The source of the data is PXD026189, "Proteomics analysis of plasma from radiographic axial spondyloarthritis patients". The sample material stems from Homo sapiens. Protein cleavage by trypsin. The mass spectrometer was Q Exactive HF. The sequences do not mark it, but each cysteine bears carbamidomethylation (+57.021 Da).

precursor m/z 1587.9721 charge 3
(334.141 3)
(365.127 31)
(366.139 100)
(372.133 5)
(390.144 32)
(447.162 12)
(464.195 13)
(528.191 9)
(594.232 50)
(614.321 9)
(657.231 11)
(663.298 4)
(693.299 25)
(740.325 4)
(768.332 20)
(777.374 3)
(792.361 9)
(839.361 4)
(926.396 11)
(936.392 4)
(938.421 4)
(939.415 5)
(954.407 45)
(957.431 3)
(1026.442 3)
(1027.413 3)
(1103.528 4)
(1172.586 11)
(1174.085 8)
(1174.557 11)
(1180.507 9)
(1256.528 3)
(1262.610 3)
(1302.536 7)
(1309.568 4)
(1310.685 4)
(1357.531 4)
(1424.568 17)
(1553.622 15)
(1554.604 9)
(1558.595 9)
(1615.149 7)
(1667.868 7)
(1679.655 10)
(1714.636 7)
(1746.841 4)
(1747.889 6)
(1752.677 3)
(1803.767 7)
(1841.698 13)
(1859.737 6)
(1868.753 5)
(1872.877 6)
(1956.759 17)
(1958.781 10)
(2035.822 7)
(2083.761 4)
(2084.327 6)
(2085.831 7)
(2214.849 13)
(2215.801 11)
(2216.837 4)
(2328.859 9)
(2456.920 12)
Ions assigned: 390.144 y3; 447.162 y4; 594.232 y5; 693.299 y6; 792.361 y7; 939.415 y8; 1026.442 y9; 1256.528 y11; 768.332 b6; 954.407 b7; 1180.507 b9; 1309.568 b10; 1424.568 b11; 1553.622 b12; 1841.698 b14; 1956.759 b15; 2214.849 b17; 2328.859 b18; 2456.920 b19; 1357.531 b21²⁺; 1679.655 b27²⁺; 2084.327 b34²⁺; 372.133 y3-H2O; 936.392 b7-H2O; 1859.737 b30-NH3²⁺; 334.141 int(SM[Oxidation]V); 365.127 int(FGC); 464.195 int(VFGC)
Peptide call: DTWVEHWPEEDECQDEENQKQ[Deamidated]CQDLGAFTESM[Oxidation]VVFGCPN picked at isotope +1 (0.70) / DTWVEHWPEEDECQDEENQKQCQ[Deamidated]DLGAFTESM[Oxidation]VVFGCPN picked at isotope +1 (0.20)
Protein match: Complement C3 (C3, P01024)
Protein positions: 1625-1663
Species: Homo sapiens
Measured neutral mass: 4760.894 Da (M+1 peak)